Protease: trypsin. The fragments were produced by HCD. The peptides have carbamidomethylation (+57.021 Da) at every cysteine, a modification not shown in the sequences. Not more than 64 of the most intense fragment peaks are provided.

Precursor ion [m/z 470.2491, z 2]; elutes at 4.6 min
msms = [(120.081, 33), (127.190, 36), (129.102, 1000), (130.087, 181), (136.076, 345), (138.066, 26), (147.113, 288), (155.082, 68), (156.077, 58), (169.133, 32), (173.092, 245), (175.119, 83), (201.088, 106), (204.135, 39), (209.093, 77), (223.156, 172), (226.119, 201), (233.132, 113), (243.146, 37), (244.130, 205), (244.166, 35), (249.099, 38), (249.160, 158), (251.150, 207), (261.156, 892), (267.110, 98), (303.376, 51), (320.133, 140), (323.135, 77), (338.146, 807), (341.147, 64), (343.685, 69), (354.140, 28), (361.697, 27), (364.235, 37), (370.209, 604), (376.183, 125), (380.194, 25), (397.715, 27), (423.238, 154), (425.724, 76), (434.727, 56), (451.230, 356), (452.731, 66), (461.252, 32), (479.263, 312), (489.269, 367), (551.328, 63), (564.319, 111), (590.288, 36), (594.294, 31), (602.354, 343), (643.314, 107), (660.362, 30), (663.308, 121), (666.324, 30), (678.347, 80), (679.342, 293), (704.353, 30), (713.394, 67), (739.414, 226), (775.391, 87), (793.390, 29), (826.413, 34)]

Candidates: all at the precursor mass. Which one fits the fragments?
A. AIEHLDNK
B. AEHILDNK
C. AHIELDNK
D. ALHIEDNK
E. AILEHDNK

B - AEHILDNK.

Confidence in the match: very high
Peak annotations: 129.102 y1-H2O+ | 130.087 y1-NH3+ | 147.113 y1+ | 173.092 a2+ | 201.088 b2+ | 223.156 internal-HI-CO | 226.119 b4++ | 243.146 y2-H2O+ | 244.130 y2-NH3+ | 249.099 internal-EH-H2O | 251.150 internal-HI | 261.156 y2+ | 267.110 internal-EH | 320.133 b3-H2O+ | 338.146 b3+ | 361.697 y6-NH3++ | 364.235 internal-HIL | 370.209 y6++ | 376.183 y3+ | 380.194 internal-EHI | 423.238 a4+ | 425.724 y7-H2O++ | 434.727 y7++ | 451.230 b4+ | 479.263 internal-HILD | 489.269 y4+ | 564.319 b5+ | 602.354 y5+ | 679.342 b6+ | 739.414 y6+ | 793.390 b7+